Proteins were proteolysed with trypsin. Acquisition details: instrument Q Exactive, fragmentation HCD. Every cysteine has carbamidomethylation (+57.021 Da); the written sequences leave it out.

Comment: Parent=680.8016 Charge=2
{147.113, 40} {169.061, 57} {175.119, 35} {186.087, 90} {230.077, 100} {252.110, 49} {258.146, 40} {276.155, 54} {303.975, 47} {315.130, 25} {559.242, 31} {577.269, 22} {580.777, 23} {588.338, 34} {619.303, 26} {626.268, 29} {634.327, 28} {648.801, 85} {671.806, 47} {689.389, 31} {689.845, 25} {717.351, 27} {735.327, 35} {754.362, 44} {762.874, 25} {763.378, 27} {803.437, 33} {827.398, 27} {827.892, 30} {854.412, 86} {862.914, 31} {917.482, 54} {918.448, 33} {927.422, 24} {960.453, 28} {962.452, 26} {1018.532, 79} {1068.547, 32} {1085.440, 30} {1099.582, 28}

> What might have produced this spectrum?
HNM[Oxidation]NIGTWDEK
Conf.: very high
Not ruled out: none close

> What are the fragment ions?
y1 at 147.113, b2 at 252.110, y2-H2O at 258.146, y2 at 276.155, y4-H2O at 559.242, y4 at 577.269, b5 at 626.268, precursor-CH4SO++ at 648.801, precursor-H2O++ at 671.806, y6 at 735.327, y8 at 962.452, b9 at 1085.440